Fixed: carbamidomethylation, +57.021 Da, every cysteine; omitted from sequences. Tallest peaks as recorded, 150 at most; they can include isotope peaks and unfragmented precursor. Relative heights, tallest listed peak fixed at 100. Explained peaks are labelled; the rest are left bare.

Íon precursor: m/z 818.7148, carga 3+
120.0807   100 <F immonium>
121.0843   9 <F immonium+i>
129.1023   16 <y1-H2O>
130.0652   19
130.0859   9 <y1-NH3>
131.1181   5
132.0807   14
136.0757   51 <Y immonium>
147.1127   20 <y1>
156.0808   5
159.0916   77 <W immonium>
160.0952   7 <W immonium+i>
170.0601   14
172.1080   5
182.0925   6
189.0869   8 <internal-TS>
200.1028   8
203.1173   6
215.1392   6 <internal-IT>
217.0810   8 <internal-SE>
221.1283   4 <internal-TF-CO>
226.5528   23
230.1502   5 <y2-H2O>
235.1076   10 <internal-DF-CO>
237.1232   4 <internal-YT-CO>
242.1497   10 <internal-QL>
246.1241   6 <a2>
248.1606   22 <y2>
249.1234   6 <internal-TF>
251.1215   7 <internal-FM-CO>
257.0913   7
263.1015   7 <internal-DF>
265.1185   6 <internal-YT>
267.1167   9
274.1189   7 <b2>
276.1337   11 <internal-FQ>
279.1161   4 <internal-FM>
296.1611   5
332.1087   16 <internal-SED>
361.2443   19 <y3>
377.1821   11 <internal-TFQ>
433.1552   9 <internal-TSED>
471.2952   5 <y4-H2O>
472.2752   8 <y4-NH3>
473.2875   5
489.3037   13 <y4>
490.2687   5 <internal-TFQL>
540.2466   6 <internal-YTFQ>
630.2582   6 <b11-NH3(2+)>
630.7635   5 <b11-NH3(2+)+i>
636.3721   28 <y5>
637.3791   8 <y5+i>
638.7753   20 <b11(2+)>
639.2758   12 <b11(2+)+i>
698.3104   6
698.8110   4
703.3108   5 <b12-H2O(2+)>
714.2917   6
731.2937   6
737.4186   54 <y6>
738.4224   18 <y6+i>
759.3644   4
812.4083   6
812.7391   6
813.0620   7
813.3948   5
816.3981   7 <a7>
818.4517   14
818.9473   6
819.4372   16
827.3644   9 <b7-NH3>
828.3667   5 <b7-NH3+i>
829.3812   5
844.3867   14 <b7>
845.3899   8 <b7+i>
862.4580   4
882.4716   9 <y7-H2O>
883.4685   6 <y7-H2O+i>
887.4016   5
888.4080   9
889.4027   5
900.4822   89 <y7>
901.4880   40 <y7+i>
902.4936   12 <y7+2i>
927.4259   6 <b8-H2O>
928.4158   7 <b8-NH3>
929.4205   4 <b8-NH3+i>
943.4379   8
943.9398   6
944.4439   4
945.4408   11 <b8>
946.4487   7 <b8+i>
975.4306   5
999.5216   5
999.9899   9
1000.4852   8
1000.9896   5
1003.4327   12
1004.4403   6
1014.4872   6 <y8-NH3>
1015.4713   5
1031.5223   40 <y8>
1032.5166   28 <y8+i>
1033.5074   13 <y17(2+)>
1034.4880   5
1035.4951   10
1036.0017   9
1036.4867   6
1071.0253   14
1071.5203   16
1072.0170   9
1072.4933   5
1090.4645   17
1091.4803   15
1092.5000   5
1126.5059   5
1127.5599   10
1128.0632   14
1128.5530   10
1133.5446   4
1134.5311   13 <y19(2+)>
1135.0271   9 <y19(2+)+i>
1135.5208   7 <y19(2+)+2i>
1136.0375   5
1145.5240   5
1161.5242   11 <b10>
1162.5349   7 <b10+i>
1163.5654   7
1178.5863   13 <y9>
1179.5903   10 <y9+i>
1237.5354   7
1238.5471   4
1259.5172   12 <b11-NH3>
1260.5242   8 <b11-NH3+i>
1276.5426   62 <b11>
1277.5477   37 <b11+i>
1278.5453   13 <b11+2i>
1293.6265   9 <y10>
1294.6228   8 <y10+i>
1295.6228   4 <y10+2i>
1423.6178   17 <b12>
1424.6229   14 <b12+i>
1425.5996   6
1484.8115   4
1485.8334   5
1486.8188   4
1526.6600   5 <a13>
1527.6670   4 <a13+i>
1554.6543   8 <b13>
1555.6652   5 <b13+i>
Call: WSDGREITSEDFMYTFQLTK (very strong, 99%)
PTMs: none | Chemical formula: C110H160N26O36S | Monoisotopic mass: 2453.1209 Da | Precursor mass error: +0.7 ppm | Intensity explained: 71% | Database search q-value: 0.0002 | Organism: Fervidobacterium pennivorans | Precursor neutral mass: 2453.123 Da

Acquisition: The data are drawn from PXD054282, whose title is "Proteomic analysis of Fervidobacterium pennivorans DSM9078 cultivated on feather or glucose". Derived from Fervidobacterium pennivorans DSM 9078. Sample details: strain: DSM 9078; genome: CP003260. Proteins were proteolysed with trypsin. Spectra from Orbitrap Exploris 480.